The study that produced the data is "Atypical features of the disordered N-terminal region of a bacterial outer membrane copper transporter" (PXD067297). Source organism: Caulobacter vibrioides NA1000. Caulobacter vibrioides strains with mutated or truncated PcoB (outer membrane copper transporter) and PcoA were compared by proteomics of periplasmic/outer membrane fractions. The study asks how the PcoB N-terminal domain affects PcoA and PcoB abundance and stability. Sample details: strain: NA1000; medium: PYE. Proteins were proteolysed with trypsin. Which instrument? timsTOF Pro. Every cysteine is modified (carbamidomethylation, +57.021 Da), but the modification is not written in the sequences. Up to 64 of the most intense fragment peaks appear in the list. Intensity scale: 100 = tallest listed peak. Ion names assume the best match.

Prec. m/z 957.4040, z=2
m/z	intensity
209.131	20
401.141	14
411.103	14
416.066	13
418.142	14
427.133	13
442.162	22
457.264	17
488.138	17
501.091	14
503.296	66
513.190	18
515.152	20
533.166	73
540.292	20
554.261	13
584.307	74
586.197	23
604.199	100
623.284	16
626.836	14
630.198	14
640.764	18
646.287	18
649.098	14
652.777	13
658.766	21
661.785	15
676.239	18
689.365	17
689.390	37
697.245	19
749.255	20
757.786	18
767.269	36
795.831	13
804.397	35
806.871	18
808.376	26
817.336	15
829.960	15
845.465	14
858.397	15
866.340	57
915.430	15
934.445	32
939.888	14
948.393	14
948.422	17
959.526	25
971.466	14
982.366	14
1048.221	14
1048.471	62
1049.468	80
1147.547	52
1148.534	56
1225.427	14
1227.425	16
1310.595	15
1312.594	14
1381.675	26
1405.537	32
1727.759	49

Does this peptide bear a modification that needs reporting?
No, nothing to report.

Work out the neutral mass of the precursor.
Neutral mass = 2 × (m/z − 1.00728) = 1912.793 Da.

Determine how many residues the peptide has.
Its length is 17 residues.

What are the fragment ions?
int. ADCA	418.14
y5	503.30
b5-H2O	515.15
b5	533.17
b6-H2O	586.20
b6	604.20
y6	689.37
b7-H2O	749.26
b7	767.27
y7	804.40
y14++	806.87
b8	866.34
y8-H2O	915.43
parent-H2O++	948.39
y9	1048.47
y9 iso1	1049.47
y10	1147.55
b11	1225.43
y11	1310.60
y15	1727.76

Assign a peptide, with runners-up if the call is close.
DADCAAYVDEDWGSLAR, confident

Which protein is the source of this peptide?
Lysozyme inhibitor LprI-like N-terminal domain-containing protein (CCNA_03086, A0A0H3CCB9), residues 107 to 123.